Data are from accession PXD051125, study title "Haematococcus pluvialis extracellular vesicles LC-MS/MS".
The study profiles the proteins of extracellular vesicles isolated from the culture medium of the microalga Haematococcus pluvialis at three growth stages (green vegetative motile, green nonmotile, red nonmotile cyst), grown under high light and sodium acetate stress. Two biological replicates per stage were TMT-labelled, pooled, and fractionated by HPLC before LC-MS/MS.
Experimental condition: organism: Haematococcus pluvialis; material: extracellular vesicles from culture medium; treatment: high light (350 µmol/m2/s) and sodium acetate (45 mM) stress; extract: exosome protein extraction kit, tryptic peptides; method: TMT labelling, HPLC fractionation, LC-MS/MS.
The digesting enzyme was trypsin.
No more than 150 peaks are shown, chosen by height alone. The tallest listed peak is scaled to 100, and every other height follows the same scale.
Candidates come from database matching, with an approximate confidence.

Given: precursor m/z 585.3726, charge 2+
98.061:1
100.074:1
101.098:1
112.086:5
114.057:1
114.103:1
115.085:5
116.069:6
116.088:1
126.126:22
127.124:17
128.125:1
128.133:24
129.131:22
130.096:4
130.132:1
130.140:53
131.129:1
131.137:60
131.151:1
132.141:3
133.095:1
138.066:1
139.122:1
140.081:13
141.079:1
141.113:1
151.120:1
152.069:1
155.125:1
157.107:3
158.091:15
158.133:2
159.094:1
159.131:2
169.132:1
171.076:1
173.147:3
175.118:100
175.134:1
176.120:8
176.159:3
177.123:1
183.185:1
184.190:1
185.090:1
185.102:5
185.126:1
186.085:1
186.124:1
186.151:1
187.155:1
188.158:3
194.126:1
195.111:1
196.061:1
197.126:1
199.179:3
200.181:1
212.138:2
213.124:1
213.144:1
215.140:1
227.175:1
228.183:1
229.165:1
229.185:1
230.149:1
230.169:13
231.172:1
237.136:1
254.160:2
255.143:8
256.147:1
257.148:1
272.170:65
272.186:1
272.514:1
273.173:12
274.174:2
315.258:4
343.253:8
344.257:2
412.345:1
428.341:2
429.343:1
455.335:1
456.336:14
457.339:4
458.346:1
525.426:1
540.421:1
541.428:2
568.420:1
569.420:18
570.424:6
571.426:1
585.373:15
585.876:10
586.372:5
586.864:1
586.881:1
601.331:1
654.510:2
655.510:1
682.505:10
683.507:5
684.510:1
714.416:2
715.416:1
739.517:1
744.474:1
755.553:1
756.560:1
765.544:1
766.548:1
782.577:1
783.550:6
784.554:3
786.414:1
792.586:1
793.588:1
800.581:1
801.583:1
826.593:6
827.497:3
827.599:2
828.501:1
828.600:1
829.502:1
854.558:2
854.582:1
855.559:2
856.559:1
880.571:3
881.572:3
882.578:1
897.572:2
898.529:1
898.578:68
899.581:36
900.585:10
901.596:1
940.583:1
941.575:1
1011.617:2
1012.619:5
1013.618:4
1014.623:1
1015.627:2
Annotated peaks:
175.118	y1
272.170	y2
601.331	y5
714.416	y6
827.497	y7
343.253	b1
456.336	b2
569.420	b3
682.505	b4
783.550	b5
898.578	b6
157.107	y1-H2O
158.091	y1-NH3
254.160	y2-H2O
255.143	y2-NH3
765.544	b5-H2O
880.571	b6-H2O
315.258	a1
428.341	a2
541.428	a3
654.510	a4
755.553	a5
585.373	precursor++
197.126	int LT-H2O
199.179	int LL-CO
215.140	int LT
227.175	int LL
112.086	Imm-R-NH3
230.169	tag ion
126.126	reporter
127.124	reporter
128.125	reporter
128.133	reporter
129.131	reporter
130.132	reporter
130.140	reporter
131.137	reporter
131.151	reporter
132.141	reporter M+1
159.094	y1-NH3 M+1
176.120	y1 M+1
177.123	y1 M+2
200.181	int LL-CO M+1
231.172	tag ion M+1
256.147	y2-NH3 M+1
273.173	y2 M+1
274.174	y2 M+2
344.257	b1 M+1
429.343	a2 M+1
457.339	b2 M+1
458.346	b2 M+2
570.424	b3 M+1
571.426	b3 M+2
585.876	precursor++ M+1
586.372	precursor++ M+2
655.510	a4 M+1
683.507	b4 M+1
684.510	b4 M+2
715.416	y6 M+1
784.554	b5 M+1
828.501	y7 M+1
829.502	y7 M+2
881.572	b6-H2O M+1
882.578	b6-H2O M+2
899.581	b6 M+1
900.585	b6 M+2
901.596	b6 M+3
Rank 1: [TMT6plex]-LLLLTDPR (prob. 99%)
Mods: a TMT 6/10/11-plex tag on the N-terminus; Molecular formula: C51[13C]4H97N12[15N]O14; Theoretical neutral mass: 1168.7382 Da; Precursor mass error: -6.5 ppm; Share of listed intensity explained: 86%; Observed mass: 1168.731 Da